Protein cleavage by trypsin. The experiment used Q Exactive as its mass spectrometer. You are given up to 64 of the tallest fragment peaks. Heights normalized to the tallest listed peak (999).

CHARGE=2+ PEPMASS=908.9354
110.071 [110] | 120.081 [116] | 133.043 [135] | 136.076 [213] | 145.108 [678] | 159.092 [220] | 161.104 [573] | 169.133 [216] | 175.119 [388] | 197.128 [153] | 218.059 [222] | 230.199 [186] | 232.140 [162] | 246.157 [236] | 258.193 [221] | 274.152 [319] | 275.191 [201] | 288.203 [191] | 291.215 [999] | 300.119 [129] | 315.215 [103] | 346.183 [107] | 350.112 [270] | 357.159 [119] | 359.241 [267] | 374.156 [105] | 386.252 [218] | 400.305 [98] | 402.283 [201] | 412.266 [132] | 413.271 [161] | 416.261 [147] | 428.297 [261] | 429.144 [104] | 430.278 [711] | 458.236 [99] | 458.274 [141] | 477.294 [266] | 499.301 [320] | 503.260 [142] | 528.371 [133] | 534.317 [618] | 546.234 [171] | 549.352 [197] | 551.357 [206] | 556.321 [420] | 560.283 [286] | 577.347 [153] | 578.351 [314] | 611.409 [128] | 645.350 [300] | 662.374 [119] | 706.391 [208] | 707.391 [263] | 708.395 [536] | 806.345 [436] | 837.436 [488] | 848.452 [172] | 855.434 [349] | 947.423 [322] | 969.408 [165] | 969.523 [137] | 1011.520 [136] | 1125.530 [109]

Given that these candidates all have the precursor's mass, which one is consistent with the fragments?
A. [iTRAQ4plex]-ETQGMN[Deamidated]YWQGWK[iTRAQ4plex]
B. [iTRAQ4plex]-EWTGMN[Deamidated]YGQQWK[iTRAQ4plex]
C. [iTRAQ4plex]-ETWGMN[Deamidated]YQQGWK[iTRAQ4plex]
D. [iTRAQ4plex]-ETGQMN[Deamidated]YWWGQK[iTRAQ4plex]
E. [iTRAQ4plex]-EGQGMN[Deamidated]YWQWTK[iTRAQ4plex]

Final answer: A, [iTRAQ4plex]-ETQGMN[Deamidated]YWQGWK[iTRAQ4plex]. b and y ions matched: 11 for A, 3 for B, 5 for C, 8 for D and 4 for E.

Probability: 0.98
Assigned peaks: 291.215 (y1 +K[iTRAQ4plex]), 477.294 (y2 +W), 534.317 (y3 +G), 662.374 (y4 +Q), 848.452 (y5 +W), 1011.520 (y6 +Y), 274.152 (b1 +[iTRAQ4plex]-E), 503.260 (b3 +TQ), 560.283 (b4 +G), 806.345 (b6 +MN[Deamidated]), 969.408 (b7 +Y), 645.350 (y4-NH3), 246.157 (a1), 136.076 (immonium Y), 159.092 (immonium W), 145.108 (intact tag)